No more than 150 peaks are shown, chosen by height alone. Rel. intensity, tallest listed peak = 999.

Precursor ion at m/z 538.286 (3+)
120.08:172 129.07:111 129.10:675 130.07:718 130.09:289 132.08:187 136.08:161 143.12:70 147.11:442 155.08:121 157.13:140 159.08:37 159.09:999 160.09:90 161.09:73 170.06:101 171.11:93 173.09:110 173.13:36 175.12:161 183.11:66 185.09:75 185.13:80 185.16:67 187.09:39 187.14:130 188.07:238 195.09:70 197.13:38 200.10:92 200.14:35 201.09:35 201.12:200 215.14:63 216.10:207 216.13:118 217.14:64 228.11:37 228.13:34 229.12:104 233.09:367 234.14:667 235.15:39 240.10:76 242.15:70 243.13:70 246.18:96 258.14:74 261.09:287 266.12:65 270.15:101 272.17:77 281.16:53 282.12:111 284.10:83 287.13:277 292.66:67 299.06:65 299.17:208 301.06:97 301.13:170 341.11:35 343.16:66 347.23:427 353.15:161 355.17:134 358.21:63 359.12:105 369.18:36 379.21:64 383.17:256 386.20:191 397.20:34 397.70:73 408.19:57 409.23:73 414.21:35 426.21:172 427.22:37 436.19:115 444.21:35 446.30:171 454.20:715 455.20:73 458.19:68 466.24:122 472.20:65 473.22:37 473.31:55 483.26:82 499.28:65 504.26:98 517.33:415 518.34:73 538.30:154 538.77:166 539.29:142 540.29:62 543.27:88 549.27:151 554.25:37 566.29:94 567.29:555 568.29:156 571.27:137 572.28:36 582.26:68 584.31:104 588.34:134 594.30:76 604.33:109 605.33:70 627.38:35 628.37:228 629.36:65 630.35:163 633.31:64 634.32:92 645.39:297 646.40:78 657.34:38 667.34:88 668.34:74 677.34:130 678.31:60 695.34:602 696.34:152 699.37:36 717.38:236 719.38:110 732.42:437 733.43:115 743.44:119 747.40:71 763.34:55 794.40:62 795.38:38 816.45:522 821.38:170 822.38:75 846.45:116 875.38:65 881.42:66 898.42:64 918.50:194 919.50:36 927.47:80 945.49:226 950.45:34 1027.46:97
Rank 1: TSGHAIQWSQAVISK
Certainty: 0.99
Alternatives: none in contention
Modifications: none | Share of listed intensity explained: 54% | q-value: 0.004 | Stretches of unproven order: T1-H4
Peak identities: 129.10 y1-H2O, 130.09 y1-NH3, 143.12 internal AV-CO, 147.11 y1, 157.13 internal AI-CO, 159.09 W immonium, 160.09 W immonium M+1, 161.09 a2, 171.11 internal AV, 173.13 internal IS-CO, 183.11 internal IS-H2O, 185.13 internal AI, 195.09 internal GH, 200.10 internal QA, 201.12 internal IS, 215.14 y4-NH3(2+), 216.10 internal SQ, 216.13 y2-H2O, 234.14 y2, 235.15 y2 M+1, 242.15 internal IQ, 266.12 internal GHA, 282.12 internal SGH, 287.13 internal SQA, 299.17 internal QAV, 347.23 y3, 353.15 internal SGHA, 355.17 a4, 379.21 internal GHAI, 383.17 b4, 386.20 internal SQAV, 426.21 a5, 436.19 b5-H2O, 446.30 y4, 454.20 b5, 455.20 b5 M+1, 517.33 y5, 518.34 y5 M+1, 539.29 a6, 540.29 a6 M+1, 549.27 b6-H2O, 567.29 b6, 568.29 b6 M+1, 627.38 y6-H2O, 628.37 y6-NH3, 645.39 y6, 646.40 y6 M+1, 677.34 b7-H2O, 695.34 b7, 732.42 y7, 733.43 y7 M+1, 747.40 y14-H2O(2+), 881.42 b8, 918.50 y8, 919.50 y8 M+1, 950.45 b9-H2O

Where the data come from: The sample was obtained from Mytilus edulis. The sample: material: digestive gland mitochondria; extract: phosphoprotein enrichment; treatment: hypoxia-reoxygenation (10 min anoxia, 15 min reoxygenation). Digestion protease: trypsin. Instrument used: Q Exactive.